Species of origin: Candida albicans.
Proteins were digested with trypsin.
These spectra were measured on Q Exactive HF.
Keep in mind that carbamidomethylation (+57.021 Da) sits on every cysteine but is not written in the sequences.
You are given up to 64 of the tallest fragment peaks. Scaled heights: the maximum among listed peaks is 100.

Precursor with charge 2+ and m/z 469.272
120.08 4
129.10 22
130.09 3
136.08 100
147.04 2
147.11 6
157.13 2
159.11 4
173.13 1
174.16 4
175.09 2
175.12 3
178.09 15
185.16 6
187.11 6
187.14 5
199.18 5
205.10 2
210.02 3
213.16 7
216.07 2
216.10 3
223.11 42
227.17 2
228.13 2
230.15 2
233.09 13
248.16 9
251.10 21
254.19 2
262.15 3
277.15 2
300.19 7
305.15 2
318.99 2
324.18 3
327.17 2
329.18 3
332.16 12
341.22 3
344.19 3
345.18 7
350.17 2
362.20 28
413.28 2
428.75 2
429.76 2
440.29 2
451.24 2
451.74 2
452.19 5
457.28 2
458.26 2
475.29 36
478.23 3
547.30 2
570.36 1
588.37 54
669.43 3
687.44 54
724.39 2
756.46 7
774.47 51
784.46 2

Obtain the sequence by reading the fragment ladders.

Precursor record: m/z 469.272 | charge 2+ | neutral mass 936.529 Da.

We read the y series from the C-terminus, starting from water plus a proton (19.018):
y1 147.11: +128.09 = K
y2 248.16: +101.05 = T
y3 362.20: +114.04 = N
y4 475.29: +113.09 = L/I
y5 588.37: +113.08 = L/I
y6 687.44: +99.07 = V
y7 774.47: +87.03 = S
Intact peptide (MH+) less the final y ion: 163.07 = Y

b ions in order from the N-terminus, measured from a proton (1.007):
b2 251.10: +250.09 = a gap (could be S + Y, in either order)
b3 350.17: +99.07 = V

Match = YSVLINTK, mass (calc.) = 936.528 Da. Caveat: nothing in these steps tells L from I.

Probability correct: 0.99
Peak assignments: {"y1": 147.11, "y2": 248.16, "y3": 362.20, "y4": 475.29, "y5": 588.37, "y6": 687.44, "y7": 774.47, "b2": 251.10, "b3": 350.17, "y1-H2O": 129.10, "y1-NH3": 130.09, "y2-H2O": 230.15, "y3-H2O": 344.19, "y3-NH3": 345.18, "y4-H2O": 457.28, "y4-NH3": 458.26, "y5-H2O": 570.36, "y6-H2O": 669.43, "y7-H2O": 756.46, "b2-H2O": 233.09, "b3-H2O": 332.16, "a2": 223.11, "internal SV-CO": 159.11, "internal VL-CO": 185.16, "internal SV": 187.11, "internal LI-CO": 199.18, "internal VL": 213.16, "internal NT": 216.10, "internal LI": 227.17, "internal IN": 228.13, "internal SVL": 300.19, "internal INT": 329.18, "internal LIN": 341.22, "internal SVLI": 413.28, "internal VLIN": 440.29, "Y immonium": 136.08}